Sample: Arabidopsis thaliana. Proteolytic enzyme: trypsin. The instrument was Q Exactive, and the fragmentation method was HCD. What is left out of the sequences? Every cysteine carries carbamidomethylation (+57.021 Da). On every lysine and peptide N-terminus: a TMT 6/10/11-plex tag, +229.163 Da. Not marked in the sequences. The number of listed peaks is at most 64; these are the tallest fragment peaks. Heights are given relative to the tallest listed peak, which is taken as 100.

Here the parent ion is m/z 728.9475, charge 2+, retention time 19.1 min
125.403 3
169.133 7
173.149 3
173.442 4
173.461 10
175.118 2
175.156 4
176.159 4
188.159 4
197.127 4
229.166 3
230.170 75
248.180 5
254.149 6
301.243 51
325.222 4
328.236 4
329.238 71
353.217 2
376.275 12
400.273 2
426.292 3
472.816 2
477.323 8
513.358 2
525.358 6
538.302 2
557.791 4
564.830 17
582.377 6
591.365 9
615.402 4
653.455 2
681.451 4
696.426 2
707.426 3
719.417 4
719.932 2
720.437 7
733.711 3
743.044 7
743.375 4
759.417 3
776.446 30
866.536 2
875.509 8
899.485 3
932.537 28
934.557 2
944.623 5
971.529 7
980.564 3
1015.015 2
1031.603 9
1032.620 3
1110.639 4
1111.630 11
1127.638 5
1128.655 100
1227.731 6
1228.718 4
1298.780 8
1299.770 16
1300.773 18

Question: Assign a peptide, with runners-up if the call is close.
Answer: VPVGVGQNTK 99%

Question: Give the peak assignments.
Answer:
376.275	y1
477.323	y2
591.365	y3
719.417	y4
776.446	y5
875.509	y6
932.537	y7
1031.603	y8
1128.655	y9
564.830	y9++
329.238	b1
426.292	b2
525.358	b3
582.377	b4
681.451	b5
866.536	b7
980.564	b8
759.417	y5-NH3
1110.639	y9-H2O
1111.630	y9-NH3
301.243	a1
653.455	a5
719.932	precursor-H2O++
720.437	precursor-NH3++
169.133	internal PV-CO
197.127	internal PV
254.149	internal PVG
353.217	internal PVGV
230.170	intact tag

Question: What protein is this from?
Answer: Glucose-1-phosphate adenylyltransferase large subunit 2, chloroplastic (APL2, P55230), residues 454 to 463 (other genes whose proteins hold it: 1).